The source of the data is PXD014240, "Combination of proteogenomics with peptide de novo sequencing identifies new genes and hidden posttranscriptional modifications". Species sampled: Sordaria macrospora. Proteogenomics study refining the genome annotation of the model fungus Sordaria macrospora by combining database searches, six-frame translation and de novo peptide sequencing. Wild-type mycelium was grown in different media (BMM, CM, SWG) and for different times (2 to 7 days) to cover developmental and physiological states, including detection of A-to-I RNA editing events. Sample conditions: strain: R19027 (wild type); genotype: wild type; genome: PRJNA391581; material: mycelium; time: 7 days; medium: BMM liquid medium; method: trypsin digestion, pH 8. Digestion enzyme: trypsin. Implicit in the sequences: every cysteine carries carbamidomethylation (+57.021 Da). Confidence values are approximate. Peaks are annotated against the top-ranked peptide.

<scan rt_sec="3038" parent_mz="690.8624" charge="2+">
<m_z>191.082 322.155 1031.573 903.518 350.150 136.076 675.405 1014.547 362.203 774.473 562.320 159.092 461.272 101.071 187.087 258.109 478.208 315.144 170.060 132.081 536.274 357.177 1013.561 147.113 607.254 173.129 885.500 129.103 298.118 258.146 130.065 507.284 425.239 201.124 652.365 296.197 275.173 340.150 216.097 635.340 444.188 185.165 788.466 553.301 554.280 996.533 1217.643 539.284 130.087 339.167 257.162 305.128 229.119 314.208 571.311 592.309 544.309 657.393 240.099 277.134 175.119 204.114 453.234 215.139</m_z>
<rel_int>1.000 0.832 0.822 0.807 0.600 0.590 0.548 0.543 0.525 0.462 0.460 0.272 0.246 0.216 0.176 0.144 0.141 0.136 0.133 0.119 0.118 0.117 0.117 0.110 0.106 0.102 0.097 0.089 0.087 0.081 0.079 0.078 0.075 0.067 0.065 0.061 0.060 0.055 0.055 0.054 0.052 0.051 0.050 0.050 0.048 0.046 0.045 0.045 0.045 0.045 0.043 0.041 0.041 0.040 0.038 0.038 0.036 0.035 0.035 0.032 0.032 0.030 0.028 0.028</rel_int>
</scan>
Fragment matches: 147.113 = y1; 275.173 = y2; 362.203 = y3; 461.272 = y4; 562.320 = y5; 675.405 = y6; 774.473 = y7; 903.518 = y8; 1031.573 = y9; 1217.643 = y10; 350.150 = b2; 478.208 = b3; 607.254 = b4; 129.103 = y1-H2O; 130.087 = y1-NH3; 257.162 = y2-H2O; 258.146 = y2-NH3; 544.309 = y5-H2O; 657.393 = y6-H2O; 885.500 = y8-H2O; 1013.561 = y9-H2O; 1014.547 = y9-NH3; 507.284 = y9-H2O(2+); 322.155 = a2; 173.129 = internal TV-CO; 201.124 = internal TV; 215.139 = internal LT; 216.097 = internal SQ; 229.119 = internal EV; 240.099 = internal QE-H2O; 258.109 = internal QE; 296.197 = internal VLT-H2O; 314.208 = internal VLT; 315.144 = internal WQ; 339.167 = internal QEV-H2O; 357.177 = internal QEV; 444.188 = internal WQE; 101.071 = imm(Q); 136.076 = imm(Y); 159.092 = imm(W)
Proposed peptide: YWQEVLTVSQK, 99%
Calculated mass: 1379.7085 Da
Mass error: +1.3 ppm
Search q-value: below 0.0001
Neutral mass: 1379.710 Da
Residues the ladder does not order: none